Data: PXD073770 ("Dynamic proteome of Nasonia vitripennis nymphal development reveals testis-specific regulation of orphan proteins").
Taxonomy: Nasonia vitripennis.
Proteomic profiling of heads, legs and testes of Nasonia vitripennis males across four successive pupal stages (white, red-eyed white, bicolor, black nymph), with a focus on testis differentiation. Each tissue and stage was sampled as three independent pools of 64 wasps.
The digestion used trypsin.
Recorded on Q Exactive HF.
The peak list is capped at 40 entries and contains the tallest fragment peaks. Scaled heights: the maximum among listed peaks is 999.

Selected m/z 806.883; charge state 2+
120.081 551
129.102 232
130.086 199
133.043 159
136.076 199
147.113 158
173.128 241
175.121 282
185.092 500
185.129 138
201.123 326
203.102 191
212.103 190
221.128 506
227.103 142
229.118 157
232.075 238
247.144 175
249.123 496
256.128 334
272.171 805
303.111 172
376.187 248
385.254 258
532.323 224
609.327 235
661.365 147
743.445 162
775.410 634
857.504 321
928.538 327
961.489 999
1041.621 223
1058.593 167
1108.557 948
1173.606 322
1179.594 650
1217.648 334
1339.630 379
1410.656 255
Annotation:
175.12: y1 +R
272.17: y2 +P
385.25: y3 +L
532.32: y4 +F
661.37: y5 +E
775.41: y6 +N
961.49: y7 +W
1108.56: y8 +F
1179.59: y9 +A
1339.63: y10 +C(+57.02)
1410.66: y11 +A
203.10: b2 +TT
185.09: b2-H2O
256.13: b3-H2O
232.08: internal-AC(+57.02)
303.11: internal-AC(+57.02)A
120.08: F immonium
133.04: C(cam) immonium
Peptide: TTAC(+57.02)AFWNEFLPR - 0.99
Calculated mass: 1611.7504 Da | Intensity explained: 58% | Bond coverage: 11 of 12 | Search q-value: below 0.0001 | From protein: Carboxylic ester hydrolase (A0A7M7G7J1) | Residues: 591-603 | Organism: Nasonia vitripennis | Precursor neutral mass: 1611.751 Da | Residues the ladder does not order: none